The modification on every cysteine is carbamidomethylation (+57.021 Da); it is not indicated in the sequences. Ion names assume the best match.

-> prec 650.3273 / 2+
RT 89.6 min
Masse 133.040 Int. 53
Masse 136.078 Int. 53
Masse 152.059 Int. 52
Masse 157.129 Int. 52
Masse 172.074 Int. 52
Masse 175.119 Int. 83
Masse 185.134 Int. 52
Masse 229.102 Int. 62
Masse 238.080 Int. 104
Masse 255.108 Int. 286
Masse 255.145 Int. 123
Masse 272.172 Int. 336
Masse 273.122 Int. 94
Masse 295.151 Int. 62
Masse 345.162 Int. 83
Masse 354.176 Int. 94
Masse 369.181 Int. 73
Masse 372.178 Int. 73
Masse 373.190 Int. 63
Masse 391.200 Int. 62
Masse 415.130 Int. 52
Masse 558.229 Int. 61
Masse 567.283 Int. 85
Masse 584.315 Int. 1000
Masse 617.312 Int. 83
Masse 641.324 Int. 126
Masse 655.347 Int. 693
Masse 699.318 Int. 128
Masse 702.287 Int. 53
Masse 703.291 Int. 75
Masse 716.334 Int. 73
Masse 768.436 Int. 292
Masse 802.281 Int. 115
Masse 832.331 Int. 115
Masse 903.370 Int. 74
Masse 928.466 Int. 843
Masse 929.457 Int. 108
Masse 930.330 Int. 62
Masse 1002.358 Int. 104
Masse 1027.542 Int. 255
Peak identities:
  175.119 y1
  272.172 y2
  584.315 y5
  655.347 y6
  768.436 y7
  928.466 y8
  1027.542 y9
  172.074 b2
  273.122 b3
  716.334 b7
  255.145 y2-NH3
  567.283 y5-NH3
  255.108 b3-H2O
  354.176 b4-H2O
  699.318 b7-NH3
  641.324 precursor-H2O²⁺
  373.190 internal VCL
Peptide call: NGTVCLAPTNPR - very high, 99%
Modified residues: only the fixed ones
Molecular formula: C53H90N18O18S
Precursor error: -0.1 ppm
Intensity explained: 73%
Bond coverage: 8 of 11
Observed mass: 1298.640 Da

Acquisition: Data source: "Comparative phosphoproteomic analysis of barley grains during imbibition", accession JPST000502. The digest was prepared with trypsin. What were the spectra measured on? TripleTOF 5600.